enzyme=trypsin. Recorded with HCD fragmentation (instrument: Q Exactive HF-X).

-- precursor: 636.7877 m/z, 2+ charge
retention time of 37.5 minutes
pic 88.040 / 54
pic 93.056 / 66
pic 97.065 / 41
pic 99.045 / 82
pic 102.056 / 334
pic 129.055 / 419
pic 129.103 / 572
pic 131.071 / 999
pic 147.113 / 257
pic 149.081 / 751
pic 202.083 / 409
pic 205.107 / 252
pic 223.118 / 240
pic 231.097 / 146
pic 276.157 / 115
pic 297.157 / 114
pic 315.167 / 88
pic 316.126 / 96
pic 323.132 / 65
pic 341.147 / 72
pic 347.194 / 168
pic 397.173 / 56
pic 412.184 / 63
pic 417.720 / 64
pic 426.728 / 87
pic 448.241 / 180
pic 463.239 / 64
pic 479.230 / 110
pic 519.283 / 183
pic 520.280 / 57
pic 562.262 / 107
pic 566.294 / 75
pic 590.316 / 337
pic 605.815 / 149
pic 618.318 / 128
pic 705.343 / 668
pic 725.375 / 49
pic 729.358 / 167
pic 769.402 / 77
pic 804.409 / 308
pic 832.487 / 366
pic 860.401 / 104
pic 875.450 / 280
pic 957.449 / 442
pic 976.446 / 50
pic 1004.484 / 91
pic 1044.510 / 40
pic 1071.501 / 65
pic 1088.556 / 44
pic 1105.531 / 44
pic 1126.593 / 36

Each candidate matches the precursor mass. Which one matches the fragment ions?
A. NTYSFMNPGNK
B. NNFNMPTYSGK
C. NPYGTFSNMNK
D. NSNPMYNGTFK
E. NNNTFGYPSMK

Selected: D, NSNPMYNGTFK. Number of matched b and y ions: 1 for A, 1 for B, 1 for C, 9 for D and 1 for E.

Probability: 0.99
Annotation:
129.103 → y1-H2O
147.113 → y1
202.083 → b2
316.126 → b3
479.230 → y8++
566.294 → y5
729.358 → y6
860.401 → y7
957.449 → y8
1071.501 → y9